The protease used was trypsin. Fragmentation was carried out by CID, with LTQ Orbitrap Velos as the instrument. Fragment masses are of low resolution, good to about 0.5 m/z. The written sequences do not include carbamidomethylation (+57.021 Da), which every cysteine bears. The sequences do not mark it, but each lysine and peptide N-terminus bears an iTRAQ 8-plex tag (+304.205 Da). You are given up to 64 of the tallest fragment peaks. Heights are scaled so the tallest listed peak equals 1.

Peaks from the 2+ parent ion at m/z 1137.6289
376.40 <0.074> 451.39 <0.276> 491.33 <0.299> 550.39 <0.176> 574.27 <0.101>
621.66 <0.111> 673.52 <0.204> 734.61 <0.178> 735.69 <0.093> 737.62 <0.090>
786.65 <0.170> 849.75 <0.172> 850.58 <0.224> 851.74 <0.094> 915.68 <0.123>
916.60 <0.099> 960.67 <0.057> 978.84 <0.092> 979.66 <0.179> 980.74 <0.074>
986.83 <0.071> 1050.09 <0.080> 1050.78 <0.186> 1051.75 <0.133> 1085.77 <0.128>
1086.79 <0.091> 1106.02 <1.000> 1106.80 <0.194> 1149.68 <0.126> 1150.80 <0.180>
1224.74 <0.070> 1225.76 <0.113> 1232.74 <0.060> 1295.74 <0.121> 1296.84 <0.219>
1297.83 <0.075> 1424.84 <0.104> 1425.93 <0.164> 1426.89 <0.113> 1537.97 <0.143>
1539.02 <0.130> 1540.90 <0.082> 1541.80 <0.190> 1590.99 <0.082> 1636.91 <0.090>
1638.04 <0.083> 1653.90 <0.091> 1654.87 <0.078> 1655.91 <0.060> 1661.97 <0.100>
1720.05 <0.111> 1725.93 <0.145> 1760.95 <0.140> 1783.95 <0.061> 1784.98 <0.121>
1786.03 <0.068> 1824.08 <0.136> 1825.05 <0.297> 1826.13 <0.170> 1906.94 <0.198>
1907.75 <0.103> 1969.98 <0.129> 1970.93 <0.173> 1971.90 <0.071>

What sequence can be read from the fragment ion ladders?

The precursor appears at m/z 1137.6289 with charge 2+; its neutral mass is 2273.243 Da.

The y series is read from the C-terminus and starts from water plus a proton (19.018):
y1 451.39: +432.37 = K(+304.21)
y2 550.39: +99.00 = V
y3 621.66: +71.27 = A
y4 734.61: +112.95 = L/I
y5 849.75: +115.14 = D
y6 978.84: +129.09 = E
y8 1224.74: +245.90 = a gap consistent with D + M, or F + V, or M(+15.99) + V
y9 1295.74: +71.00 = A
y10 1424.84: +129.10 = E
y11 1537.97: +113.13 = L/I
y13 1783.95: +245.98 = a gap consistent with D + M, or F + V, or M(+15.99) + V
Last y ion to whole peptide (MH+): 490.30 = a gap consistent with W, or A + D, or E + G, or S + V, after taking off the terminal +304.21

b ions in order from the N-terminus, measured from a proton (1.007):
b1 376.40: +375.39 = A with the terminal +304.21
b2 491.33: +114.93 = D
b4 737.62: +246.29 = a gap consistent with D + M, or F + V, or M(+15.99) + V
b5 850.58: +112.96 = L/I
b6 979.66: +129.08 = E
b7 1050.78: +71.12 = A
b8 1149.68: +98.90 = V
b9 1296.84: +147.16 = F
b10 1425.93: +129.09 = E
b11 1540.90: +114.97 = D
b12 1653.90: +113.00 = L/I
b14 1824.08: +170.18 = a gap consistent with A + V, or G + L/I
MH+ less water exceeds the last b ion by 432.16, corresponding to K(+304.21)

These steps get as far as AD[246.29 Da]LEAVFEDLAVK, leaving the gaps open. I and L are not distinguished.

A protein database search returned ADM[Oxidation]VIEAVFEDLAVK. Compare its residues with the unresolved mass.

246.29 Da is M[Oxidation]V, whose residues add up to 246.104.
Whole peptide: calculated 2273.244 Da, measured 2273.243.

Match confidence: 0.99
Fragment matches: 376.40 [b1], 451.39 [y1], 491.33 [b2], 550.39 [y2], 621.66 [y3], 734.61 [y4], 735.69 [y4 13C], 737.62 [b4], 849.75 [y5], 850.58 [b5], 851.74 [b5 13C], 960.67 [y6-H2O], 978.84 [y6], 979.66 [b6], 980.74 [b6 13C], 1050.78 [b7], 1051.75 [b7 13C], 1149.68 [b8], 1224.74 [y8], 1295.74 [y9], 1296.84 [b9], 1297.83 [b9 13C], 1424.84 [y10], 1425.93 [b10], 1426.89 [b10 13C], 1537.97 [y11], 1539.02 [y11 13C], 1540.90 [b11], 1653.90 [b12], 1654.87 [b12 13C], 1783.95 [y13], 1824.08 [b14]